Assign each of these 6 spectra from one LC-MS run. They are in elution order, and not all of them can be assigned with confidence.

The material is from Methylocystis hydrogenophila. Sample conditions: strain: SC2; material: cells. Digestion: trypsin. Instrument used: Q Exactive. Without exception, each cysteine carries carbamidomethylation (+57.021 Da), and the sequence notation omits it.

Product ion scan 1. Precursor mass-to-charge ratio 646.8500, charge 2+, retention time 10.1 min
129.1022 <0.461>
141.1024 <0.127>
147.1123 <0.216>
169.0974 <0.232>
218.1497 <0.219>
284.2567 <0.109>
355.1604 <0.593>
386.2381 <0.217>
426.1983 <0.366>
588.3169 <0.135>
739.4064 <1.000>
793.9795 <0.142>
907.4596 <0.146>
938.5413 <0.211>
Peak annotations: 129.1022 (y1-H2O) | 141.1024 (a2) | 147.1123 (y1) | 169.0974 (b2) | 218.1497 (y2) | 355.1604 (b4) | 386.2381 (y4) | 426.1983 (b5) | 739.4064 (y8) | 907.4596 (b10) | 938.5413 (y10)
Call: PAADAKPAGQPAAK 99%
Formula: C56H93N17O18

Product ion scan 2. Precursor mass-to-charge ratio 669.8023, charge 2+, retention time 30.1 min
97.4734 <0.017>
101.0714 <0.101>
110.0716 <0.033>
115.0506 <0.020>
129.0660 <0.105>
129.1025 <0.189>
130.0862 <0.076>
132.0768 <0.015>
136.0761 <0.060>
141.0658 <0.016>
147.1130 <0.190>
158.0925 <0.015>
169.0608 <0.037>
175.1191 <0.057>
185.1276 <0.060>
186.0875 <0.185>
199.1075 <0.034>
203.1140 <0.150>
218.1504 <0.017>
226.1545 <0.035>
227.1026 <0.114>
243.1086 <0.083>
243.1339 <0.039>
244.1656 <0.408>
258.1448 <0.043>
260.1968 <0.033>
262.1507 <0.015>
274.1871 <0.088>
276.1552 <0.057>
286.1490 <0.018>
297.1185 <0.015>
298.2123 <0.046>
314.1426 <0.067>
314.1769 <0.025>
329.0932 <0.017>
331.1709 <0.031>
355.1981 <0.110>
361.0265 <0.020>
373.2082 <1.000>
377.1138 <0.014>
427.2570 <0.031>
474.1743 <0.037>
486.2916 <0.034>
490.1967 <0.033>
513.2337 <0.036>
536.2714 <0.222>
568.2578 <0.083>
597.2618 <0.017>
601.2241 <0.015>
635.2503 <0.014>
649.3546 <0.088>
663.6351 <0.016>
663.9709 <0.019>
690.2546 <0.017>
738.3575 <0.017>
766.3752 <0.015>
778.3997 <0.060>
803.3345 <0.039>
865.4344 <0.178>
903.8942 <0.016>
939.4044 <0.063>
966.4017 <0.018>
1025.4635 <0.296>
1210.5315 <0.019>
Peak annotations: 101.0714 (a2) | 115.0506 (int GG) | 129.0660 (b2) | 129.1025 (y1-H2O) | 130.0862 (y1-NH3) | 136.0761 (immonium Y) | 147.1130 (y1) | 158.0925 (a3) | 186.0875 (b3) | 199.1075 (int PE-CO) | 227.1026 (int PE) | 243.1086 (int GGQ) | 243.1339 (int EL) | 258.1448 (y2-H2O) | 276.1552 (y2) | 286.1490 (a4) | 297.1185 (b4-NH3) | 314.1426 (b4) | 355.1981 (y3-H2O) | 373.2082 (y3) | 377.1138 (int CSE) | 474.1743 (b5) | 490.1967 (int CSEL) | 513.2337 (y8++) | 536.2714 (y4) | 568.2578 (y9-H2O++) | 597.2618 (y10-NH3++) | 649.3546 (y5) | 690.2546 (b7) | 778.3997 (y6) | 803.3345 (b8) | 865.4344 (y7) | 966.4017 (b9) | 1025.4635 (y8) | 1210.5315 (y10)
Call: AGGQCSELYPEK 99%
Formula: C56H87N15O21S

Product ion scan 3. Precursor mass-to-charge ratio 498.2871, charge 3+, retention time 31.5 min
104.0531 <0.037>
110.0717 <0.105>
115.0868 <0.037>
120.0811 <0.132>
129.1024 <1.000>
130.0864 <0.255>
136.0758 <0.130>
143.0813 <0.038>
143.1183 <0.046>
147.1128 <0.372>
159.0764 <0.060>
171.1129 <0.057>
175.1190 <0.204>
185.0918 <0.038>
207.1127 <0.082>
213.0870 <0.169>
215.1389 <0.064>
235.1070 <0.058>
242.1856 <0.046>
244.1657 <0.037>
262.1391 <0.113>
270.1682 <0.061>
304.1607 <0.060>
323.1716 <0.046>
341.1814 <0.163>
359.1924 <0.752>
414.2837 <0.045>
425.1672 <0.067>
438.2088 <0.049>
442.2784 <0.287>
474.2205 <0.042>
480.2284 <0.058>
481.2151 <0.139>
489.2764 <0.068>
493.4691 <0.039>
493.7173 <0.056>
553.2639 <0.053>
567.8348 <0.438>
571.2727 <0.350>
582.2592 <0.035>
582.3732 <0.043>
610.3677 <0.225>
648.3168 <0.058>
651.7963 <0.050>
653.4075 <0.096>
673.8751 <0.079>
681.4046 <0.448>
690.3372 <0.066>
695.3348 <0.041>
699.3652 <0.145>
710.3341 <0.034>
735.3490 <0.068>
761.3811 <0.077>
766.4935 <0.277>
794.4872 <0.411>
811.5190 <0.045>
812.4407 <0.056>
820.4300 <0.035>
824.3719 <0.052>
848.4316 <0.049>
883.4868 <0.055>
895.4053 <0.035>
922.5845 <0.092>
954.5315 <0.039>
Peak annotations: none made
Call: unknown

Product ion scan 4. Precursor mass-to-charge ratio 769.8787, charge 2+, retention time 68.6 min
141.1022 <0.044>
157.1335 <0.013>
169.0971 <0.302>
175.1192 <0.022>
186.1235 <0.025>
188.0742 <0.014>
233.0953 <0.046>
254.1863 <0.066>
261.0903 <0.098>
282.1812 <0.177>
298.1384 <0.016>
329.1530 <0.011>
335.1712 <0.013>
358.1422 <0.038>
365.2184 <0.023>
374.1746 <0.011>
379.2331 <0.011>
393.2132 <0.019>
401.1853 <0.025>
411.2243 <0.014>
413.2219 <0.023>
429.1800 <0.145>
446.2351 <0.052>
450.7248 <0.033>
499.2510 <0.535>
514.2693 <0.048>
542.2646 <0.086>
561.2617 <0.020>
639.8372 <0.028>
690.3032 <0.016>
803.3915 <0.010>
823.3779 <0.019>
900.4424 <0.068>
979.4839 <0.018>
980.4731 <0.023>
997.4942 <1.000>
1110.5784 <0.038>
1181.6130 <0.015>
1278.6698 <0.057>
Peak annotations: 141.1022 (int PA-CO) | 169.0971 (int PA) | 175.1192 (y1) | 233.0953 (a2) | 261.0903 (b2) | 282.1812 (int PAI) | 298.1384 (int EPA) | 358.1422 (b3) | 379.2331 (int PAIP) | 401.1853 (a4) | 411.2243 (int EPAI) | 429.1800 (b4) | 446.2351 (y4) | 450.7248 (y8++) | 499.2510 (y9++) | 514.2693 (a5) | 542.2646 (b5) | 561.2617 (y5) | 639.8372 (y12++) | 690.3032 (y6) | 803.3915 (y7) | 900.4424 (y8) | 979.4839 (y9-H2O) | 980.4731 (y9-NH3) | 997.4942 (y9) | 1110.5784 (y10) | 1181.6130 (y11) | 1278.6698 (y12)
Call: MEPAIPPIEDGAE[+14.0157]R 80%

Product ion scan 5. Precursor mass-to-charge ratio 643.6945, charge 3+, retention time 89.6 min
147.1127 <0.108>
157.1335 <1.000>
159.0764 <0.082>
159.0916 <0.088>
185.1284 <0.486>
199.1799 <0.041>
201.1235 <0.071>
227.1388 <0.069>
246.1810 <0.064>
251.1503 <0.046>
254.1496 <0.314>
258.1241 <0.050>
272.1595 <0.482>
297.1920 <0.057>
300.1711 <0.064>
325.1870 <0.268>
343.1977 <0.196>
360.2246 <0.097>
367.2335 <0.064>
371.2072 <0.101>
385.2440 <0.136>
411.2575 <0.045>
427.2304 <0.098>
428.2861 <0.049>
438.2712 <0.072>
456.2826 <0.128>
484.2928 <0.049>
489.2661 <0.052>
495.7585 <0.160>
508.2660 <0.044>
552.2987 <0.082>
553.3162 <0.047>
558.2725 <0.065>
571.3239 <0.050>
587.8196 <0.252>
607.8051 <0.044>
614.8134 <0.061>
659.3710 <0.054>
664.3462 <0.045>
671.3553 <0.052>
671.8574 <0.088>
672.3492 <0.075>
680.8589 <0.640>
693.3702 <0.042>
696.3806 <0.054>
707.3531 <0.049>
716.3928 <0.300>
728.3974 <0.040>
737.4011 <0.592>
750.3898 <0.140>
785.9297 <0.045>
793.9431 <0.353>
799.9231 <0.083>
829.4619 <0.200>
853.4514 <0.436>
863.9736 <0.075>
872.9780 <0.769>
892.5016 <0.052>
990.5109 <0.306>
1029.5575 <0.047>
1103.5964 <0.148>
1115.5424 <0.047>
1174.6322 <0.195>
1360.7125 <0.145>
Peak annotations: none made
Call: no reliable match

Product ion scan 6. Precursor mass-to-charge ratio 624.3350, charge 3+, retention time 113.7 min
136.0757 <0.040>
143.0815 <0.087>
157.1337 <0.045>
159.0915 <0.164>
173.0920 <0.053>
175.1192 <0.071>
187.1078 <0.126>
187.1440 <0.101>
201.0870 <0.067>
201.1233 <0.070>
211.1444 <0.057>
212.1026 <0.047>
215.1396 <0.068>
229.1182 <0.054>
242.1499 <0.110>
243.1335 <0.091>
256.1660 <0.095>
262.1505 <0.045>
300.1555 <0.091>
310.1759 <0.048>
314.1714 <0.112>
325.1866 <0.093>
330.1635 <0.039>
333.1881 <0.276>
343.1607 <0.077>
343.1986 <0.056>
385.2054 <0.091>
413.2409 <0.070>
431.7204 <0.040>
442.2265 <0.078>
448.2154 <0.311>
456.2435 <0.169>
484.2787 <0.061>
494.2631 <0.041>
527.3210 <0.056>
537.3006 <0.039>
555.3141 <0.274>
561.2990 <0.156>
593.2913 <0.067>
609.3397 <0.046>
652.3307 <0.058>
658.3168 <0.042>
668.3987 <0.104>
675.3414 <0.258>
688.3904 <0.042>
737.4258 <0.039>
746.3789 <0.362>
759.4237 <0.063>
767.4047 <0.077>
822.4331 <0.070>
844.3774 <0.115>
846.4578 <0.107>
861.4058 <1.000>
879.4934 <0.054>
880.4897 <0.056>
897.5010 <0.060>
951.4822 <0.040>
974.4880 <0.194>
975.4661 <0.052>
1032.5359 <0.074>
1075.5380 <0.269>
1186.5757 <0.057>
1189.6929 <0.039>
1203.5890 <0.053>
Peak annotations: none made
Call: no confident match